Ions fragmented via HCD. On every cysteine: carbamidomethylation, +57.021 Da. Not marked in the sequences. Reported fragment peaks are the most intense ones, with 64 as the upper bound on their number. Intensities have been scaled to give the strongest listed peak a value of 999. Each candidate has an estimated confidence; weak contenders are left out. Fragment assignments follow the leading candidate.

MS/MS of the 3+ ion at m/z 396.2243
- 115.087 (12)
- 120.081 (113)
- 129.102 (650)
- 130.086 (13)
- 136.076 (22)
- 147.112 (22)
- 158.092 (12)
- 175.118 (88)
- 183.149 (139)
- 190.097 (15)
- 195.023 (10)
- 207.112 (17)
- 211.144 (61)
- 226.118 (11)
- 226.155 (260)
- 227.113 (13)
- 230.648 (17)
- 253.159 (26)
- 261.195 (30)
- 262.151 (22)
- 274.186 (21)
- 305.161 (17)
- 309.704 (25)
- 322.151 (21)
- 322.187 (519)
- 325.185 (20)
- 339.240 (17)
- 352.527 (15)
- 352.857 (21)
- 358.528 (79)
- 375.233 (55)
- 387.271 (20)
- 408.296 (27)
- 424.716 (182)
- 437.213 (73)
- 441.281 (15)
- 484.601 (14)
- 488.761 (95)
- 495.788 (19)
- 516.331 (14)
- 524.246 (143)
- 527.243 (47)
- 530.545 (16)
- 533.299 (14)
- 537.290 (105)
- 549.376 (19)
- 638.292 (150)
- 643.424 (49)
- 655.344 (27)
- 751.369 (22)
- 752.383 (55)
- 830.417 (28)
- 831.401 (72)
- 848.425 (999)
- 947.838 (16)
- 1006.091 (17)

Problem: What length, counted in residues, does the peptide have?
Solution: Its length is 10 residues.

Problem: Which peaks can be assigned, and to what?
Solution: 175.12 y1 +R, 322.19 y2 +F, 437.21 y3 +D, 524.25 y4 +S, 638.29 y5 +N, 751.37 y6 +I, 848.43 y7 +P, 424.72 y7++, 488.76 y8++ +K, 537.29 y9++ +P, 358.53 y9+++, 211.14 b2 +LP, 339.24 b3 +K, 549.38 b5 +PI, 158.09 y1-NH3, 305.16 y2-NH3, 830.42 y7-H2O, 831.40 y7-NH3, 183.15 a2, 226.16 int. PK, 325.19 int. PIN, 527.24 int. PINSD, 120.08 imm. F

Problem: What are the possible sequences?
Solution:
#1 LPKPINSDFR (firm, 99%)